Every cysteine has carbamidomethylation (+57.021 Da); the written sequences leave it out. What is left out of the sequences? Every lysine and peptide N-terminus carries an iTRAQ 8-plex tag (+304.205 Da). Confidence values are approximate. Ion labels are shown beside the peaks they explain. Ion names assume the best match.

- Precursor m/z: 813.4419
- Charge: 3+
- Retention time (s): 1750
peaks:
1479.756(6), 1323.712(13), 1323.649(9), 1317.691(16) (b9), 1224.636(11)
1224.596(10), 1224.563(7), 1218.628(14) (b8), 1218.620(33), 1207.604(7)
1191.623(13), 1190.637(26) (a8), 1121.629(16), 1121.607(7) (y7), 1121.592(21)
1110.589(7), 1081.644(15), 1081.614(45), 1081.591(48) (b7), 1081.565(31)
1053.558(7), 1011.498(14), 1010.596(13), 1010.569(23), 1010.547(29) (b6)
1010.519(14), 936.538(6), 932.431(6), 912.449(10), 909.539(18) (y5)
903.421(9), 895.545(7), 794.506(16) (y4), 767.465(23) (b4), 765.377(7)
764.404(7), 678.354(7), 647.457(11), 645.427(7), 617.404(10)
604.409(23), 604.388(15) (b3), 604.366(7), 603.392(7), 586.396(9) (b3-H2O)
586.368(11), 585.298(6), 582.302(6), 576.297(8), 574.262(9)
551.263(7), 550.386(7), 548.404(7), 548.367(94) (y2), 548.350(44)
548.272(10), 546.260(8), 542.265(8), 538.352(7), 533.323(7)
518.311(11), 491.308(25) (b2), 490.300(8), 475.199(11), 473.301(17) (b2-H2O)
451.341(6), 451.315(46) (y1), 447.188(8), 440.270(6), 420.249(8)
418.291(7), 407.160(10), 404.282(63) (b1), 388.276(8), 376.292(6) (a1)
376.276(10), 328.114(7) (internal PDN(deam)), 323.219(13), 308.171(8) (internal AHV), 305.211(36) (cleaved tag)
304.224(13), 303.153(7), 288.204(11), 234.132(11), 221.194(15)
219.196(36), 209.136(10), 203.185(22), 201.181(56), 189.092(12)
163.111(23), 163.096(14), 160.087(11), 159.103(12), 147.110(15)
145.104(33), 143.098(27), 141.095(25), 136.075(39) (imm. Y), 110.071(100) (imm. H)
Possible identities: {"VSLYQDAHVPDN(deam)FVPK": 0.99}
Modifications: deamidation on N12
Chemical formula: C98[13C]14H172N26[15N]2O32
Calculated monoisotopic mass: 2437.3103 Da
Error: -2.6 ppm
Matched intensity: 39%
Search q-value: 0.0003
Neutral mass: 2437.304 Da
Stretches of unproven order: Q5-D6, P10-D11, F13-V14

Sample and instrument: organism=Arachis hypogaea. Recorded for this sample: run type: fraction series; material: shell; extract: high-pH reversed-phase peptide fraction; itraq channels: mixed treatment conditions. The proteins underwent trypsin digestion. Instrument used: TripleTOF 5600.